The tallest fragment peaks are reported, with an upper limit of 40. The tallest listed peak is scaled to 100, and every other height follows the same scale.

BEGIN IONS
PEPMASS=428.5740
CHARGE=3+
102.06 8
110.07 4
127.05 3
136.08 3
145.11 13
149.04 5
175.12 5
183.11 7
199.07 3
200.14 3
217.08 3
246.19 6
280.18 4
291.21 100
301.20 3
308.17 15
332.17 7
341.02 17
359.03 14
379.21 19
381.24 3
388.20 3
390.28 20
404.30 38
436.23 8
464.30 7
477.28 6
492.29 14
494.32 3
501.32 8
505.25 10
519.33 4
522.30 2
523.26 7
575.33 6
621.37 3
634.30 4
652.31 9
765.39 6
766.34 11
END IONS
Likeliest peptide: (+144.10)-YALTGDEVK(+144.10)
Confidence: 0.99
Modified residues: an iTRAQ 4-plex tag on the N-terminus and an iTRAQ 4-plex tag on K9 | Elemental formula: C52[13C]6H94N12[15N]2O18 | Theoretical neutral mass: 1282.7013 Da | Precursor error: -0.8 ppm | Explained intensity: 55% | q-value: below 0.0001 | Measured neutral mass: 1282.700 Da | Order not fixed by the main ion series: T4-D6
Peaks accounted for: immonium E 102.06, immonium Y 136.08, whole tag 145.11, a1 280.18, y1 291.21, b1 308.17, b2 379.21, y2 390.28, a3 464.30, b3 492.29, y3-H2O 501.32, y3 519.33, b4-H2O 575.33, b6 765.39

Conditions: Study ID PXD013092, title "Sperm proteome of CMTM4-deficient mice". Sample species: Mus musculus. Conditions of this sample: material: sperm; itraq mix: Cmtm4 knockout and wild type. Cleavage enzyme: trypsin. The peptides were measured on Q Exactive.